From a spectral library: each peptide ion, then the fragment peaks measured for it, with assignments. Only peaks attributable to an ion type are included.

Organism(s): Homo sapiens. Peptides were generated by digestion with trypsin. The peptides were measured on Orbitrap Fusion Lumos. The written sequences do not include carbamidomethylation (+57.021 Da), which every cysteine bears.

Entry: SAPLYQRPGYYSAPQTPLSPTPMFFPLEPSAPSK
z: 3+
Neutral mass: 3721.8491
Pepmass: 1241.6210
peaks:
• 183.148  181 PL-CO internal
• 199.106  63 TP internal
• 201.104  66 PM-CO internal
• 211.142  177 PL internal
• 226.117  252 PQ internal
• 229.099  91 PM internal
• 234.143  49 y2
• 238.118  39 b3-H2O
• 256.128  93 b3
• 298.175  247 PLS internal
• 309.155  89 PQT-H2O internal
• 313.185  39 y3-H2O
• 327.165  392 PQT internal
• 331.196  433 y3
• 340.185  91 PLE internal
• 376.167  175 PMF internal
• 399.220  60 TPLS internal
• 402.234  72 y4
• 502.266  44 PLYQ internal
• 523.238  78 PMFF internal
• 537.300  71 PQTPL internal
• 568.306  59 y6-H2O
• 574.271  41 PTPMF internal
• 586.318  1000 y6
• 595.305  65 PLEPSA internal
• 624.331  75 PQTPLS internal
• 648.823  48 b11^2
• 658.366  58 PLYQR internal
• 697.348  74 y7-H2O
• 715.366  127 y7
• 721.333  69 PTPMFF internal
• 724.365  169 y13^2
• 766.385  40 y14-NH3^2
• 816.435  296 b7
• 823.416  83 y15^2
• 866.937  68 y16^2
• 890.931  52 b16^2
• 925.497  981 y9
• 963.000  53 y18-H2O^2
• 963.481  52 y18-NH3^2
• 972.000  98 y18^2
• 1022.524  58 y19^2
• 1072.567  336 y10
• 1133.576  109 b10
• 1219.635  199 y11
• 1268.639  88 a11
• 1296.637  281 b11
• 1350.675  78 y12
• 1383.669  138 b12
• 1426.712  368 a13
• 1437.695  42 b13-NH3
• 1447.729  507 y13
• 1454.709  894 b13
• 1548.769  63 y14
• 1645.832  612 y15
• 1651.816  37 a15
• 1679.816  142 b15
• 1732.868  162 y16
• 1736.845  73 b32-NH3^2
• 1752.872  142 a16
• 1762.854  69 b16-H2O
• 1780.867  373 b16
• 1942.995  199 y18
Posterior probability: 99%

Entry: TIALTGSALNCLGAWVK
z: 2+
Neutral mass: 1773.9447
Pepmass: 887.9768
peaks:
• 147.113  169 y1
• 187.143  915 a2
• 215.138  955 b2
• 286.175  825 b3
• 432.261  311 y3
• 560.319  215 y5
• 833.430  333 y7
• 947.468  332 y8
• 1060.559  457 y9
• 1131.582  399 y10
• 1218.615  283 y11
• 1275.647  1000 y12
• 1376.696  674 y13
• 1489.763  344 y14
Posterior probability: 99%

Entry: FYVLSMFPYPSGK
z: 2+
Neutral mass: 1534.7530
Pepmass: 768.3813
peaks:
• 129.102  117 y1-H2O
• 136.075  369 imm(Y)
• 147.113  93 y1
• 204.134  99 y2
• 283.143  1000 a2
• 291.167  81 y3
• 311.139  957 b2
• 370.210  62 y4-H2O
• 388.218  931 y4
• 410.207  324 b3
• 551.281  108 y5
• 648.335  786 y6
• 795.403  362 y7
• 926.440  159 y8
• 1013.473  407 y9
• 1126.560  440 y10
• 1225.636  199 y11
Posterior probability: 99%